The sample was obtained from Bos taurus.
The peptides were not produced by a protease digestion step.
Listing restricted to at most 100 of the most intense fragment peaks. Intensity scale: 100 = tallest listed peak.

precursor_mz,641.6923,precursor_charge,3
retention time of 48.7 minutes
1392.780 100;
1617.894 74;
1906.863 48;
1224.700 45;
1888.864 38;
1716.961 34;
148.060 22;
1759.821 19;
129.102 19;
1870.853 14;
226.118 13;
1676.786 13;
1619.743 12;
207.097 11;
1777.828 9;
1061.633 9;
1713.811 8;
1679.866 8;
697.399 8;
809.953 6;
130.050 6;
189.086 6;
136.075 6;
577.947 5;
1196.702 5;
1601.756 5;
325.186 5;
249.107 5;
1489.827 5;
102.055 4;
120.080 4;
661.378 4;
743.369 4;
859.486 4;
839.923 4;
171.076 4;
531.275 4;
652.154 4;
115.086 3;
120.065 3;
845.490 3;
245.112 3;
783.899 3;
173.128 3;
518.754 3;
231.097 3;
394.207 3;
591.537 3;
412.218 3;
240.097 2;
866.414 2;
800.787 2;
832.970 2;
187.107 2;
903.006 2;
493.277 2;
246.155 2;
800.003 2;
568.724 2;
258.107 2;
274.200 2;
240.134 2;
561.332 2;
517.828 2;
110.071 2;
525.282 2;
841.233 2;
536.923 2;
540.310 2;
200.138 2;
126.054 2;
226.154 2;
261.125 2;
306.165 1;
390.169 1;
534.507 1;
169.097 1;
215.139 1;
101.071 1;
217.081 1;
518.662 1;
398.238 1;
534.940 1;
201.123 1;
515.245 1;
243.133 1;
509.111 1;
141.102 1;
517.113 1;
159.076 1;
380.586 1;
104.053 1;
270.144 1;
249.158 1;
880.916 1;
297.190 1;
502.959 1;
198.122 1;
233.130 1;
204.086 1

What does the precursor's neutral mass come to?
By the relation M = (m/z − 1.00728) × 3, M is 1922.055 Da.

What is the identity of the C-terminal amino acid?
Threonine (T)

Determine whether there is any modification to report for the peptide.
None.

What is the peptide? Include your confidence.
KKSKLEFSIYPAPQVST 99%

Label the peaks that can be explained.
101.07 (immonium Q), 102.06 (y(1)-H2O), 120.07 (y(1)), 120.08 (immonium F), 129.10 (b(2)^2+), 136.08 (immonium Y), 141.10 (PA-CO internal), 169.10 (PA internal), 173.13 (SI-CO internal), 187.11 (VS internal), 189.09 (y(2)-H2O), 198.12 (PQ-CO internal), 201.12 (SI internal), 207.10 (y(2)), 215.14 (LE-CO internal), 226.12 (PQ internal), 243.13 (LE internal), 261.13 (YP internal), 306.17 (y(3)), 325.19 (PQV internal), 394.21 (PAPQ internal), 412.22 (PQVS internal), 493.28 (PAPQV internal), 531.28 (y(5)), 661.38 (b(11)^2+), 1061.63 (b(9)), 1196.70 (a(10)), 1224.70 (b(10)), 1392.78 (b(12)), 1489.83 (b(13)), 1617.89 (b(14)), 1716.96 (b(15))

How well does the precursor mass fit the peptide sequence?
The m/z should be 641.6910 in theory, so the error is +2.0 ppm.

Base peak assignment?
The peak at m/z 1392.780 comes from b(12), that is, the first 12 residues (KKSKLEFSIYPA), charge 1+.